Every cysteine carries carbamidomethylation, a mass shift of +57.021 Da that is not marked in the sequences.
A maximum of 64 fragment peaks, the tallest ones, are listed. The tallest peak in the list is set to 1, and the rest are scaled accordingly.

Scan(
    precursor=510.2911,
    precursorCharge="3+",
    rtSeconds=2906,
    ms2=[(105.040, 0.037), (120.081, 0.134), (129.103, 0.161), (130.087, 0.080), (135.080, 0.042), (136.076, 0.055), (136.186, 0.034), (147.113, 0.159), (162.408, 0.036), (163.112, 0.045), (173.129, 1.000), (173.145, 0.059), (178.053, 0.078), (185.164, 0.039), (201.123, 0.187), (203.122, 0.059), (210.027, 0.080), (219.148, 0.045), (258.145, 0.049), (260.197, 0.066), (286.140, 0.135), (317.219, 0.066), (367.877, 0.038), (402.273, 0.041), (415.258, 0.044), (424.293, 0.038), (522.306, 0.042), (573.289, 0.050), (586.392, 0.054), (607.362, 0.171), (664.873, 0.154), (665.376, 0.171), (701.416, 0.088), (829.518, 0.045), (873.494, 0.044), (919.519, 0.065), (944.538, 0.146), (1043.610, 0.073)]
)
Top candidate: SLDGLVDKDAIAALK (confidence 0.99)
Modified residues: none
Molecular formula: C67H117N17O23
Precursor error: +0.4 ppm
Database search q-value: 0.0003
Precursor neutral mass: 1527.851 Da
Explained peaks:
- 147.113: y1
- 260.197: y2
- 402.273: y4
- 586.392: y6
- 701.416: y7
- 829.518: y8
- 415.258: y8^2
- 944.538: y9
- 1043.610: y10
- 522.306: y10^2
- 607.362: y12^2
- 664.873: y13^2
- 201.123: b2
- 129.103: y1-H2O
- 130.087: y1-NH3
- 173.129: a2
- 286.140: LDG internal
- 665.376: y13^2+i

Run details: The protease here was trypsin. Spectra from Q Exactive, fragmentation method HCD.